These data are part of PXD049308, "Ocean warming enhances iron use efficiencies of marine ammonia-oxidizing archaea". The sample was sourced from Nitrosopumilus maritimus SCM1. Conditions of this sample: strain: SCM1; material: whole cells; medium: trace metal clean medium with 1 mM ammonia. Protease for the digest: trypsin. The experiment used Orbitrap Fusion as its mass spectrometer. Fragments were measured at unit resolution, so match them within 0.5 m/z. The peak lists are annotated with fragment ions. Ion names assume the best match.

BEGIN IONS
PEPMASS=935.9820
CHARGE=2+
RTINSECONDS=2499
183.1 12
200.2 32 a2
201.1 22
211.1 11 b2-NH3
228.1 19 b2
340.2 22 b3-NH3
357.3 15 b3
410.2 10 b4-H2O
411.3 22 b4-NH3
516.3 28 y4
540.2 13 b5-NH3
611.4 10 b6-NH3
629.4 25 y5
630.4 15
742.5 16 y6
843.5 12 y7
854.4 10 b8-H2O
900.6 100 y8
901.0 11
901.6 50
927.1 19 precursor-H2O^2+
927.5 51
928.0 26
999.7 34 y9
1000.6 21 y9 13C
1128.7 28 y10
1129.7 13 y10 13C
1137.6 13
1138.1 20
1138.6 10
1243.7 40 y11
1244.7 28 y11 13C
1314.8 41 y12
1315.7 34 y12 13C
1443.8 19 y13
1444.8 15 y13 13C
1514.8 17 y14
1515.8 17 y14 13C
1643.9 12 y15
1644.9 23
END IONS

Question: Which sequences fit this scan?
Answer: QVEAEADEVGTIINNLR
Est. probability: 99%
Close rivals: none

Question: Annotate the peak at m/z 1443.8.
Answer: The signal at m/z 1443.8 is annotated y13: the last 13 residues (EADEVGTIINNLR), charge 1+.